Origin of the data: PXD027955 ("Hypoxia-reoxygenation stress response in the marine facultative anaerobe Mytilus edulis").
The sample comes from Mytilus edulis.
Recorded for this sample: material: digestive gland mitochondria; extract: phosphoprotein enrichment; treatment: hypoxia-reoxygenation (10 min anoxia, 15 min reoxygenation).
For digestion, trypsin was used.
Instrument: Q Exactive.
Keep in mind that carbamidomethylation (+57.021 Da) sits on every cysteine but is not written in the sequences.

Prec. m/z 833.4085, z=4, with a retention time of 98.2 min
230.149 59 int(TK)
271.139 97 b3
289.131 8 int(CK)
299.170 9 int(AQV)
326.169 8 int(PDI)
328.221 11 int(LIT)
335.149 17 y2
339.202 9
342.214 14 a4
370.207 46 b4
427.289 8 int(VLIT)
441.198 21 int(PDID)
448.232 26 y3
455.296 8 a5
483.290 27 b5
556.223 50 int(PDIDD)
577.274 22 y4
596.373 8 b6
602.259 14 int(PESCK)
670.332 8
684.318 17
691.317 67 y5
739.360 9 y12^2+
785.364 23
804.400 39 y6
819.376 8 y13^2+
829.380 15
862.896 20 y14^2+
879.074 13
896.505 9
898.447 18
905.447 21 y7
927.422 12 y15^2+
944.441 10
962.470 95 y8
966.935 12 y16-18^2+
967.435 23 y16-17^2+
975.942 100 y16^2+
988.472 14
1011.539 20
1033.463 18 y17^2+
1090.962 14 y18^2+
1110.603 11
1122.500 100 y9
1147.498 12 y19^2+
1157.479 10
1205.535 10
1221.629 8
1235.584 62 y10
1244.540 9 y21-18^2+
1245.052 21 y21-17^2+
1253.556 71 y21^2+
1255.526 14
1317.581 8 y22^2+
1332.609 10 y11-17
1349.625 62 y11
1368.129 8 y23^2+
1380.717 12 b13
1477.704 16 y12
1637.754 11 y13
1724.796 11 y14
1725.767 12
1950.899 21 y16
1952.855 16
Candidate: AAQVLITKPDIDDPESCKNLCGTLNELCR
Confidence: 99%
Chemical formula: C138H232N40O49S3; Calculated mass: 3329.6054 Da; Error: -0.2 ppm; Matched intensity: 85%; Measured neutral mass: 3329.605 Da